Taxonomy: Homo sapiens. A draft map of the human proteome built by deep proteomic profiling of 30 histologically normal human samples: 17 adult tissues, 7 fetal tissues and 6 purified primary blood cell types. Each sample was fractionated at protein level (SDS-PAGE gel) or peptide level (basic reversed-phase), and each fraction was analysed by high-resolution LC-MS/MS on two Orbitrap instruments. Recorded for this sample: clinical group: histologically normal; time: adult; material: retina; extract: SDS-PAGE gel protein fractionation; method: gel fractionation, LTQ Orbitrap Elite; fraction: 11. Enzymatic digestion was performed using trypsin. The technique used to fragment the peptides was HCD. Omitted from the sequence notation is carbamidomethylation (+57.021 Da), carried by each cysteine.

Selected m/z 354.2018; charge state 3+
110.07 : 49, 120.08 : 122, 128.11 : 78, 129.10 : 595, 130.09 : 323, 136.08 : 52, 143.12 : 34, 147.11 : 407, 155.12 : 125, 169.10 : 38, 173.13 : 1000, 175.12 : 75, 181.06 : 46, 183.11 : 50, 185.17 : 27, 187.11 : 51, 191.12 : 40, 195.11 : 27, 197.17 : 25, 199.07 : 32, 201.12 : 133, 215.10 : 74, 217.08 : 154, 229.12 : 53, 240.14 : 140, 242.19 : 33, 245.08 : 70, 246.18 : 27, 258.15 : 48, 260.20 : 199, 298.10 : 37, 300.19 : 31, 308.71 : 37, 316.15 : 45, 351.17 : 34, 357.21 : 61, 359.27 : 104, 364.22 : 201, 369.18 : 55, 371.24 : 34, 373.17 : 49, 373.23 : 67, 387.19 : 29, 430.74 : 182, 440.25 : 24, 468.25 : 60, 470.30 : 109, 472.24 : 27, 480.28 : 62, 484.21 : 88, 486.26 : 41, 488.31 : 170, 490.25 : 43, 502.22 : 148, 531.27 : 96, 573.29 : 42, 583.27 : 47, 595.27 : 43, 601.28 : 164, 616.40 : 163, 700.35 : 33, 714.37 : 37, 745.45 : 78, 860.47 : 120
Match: TVDEKEVLK, very high
Neutral mass: 1059.584 Da; Order taken from the database: none
Peak annotations:
  173.13 a2
  129.10 y1-H2O
  147.11 y1
  130.09 y1-NH3
  364.22 y6-H2O++
  260.20 y2
  430.74 y7++
  488.31 y4
  616.40 y5
  217.08 int. DE-CO
  502.22 int. DEKE
  240.14 int. EK-H2O
  201.12 b2
  860.47 y7
  470.30 y4-H2O
  359.27 y3
  745.45 y6
  215.10 int. VD
  245.08 int. DE
  373.23 y6++
  480.28 y8++
  357.21 int. KEV
  369.18 int. EKE-H2O
  229.12 int. EV
  187.11 int. VD-CO
  183.11 b2-H2O
  373.17 int. DEK
  258.15 int. EK
  316.15 b3
  573.29 b5
  486.26 int. EKEV
  308.71 y5++
  242.19 y2-H2O
  300.19 y5-NH3++
  387.19 int. EKE
  472.24 int. VDEK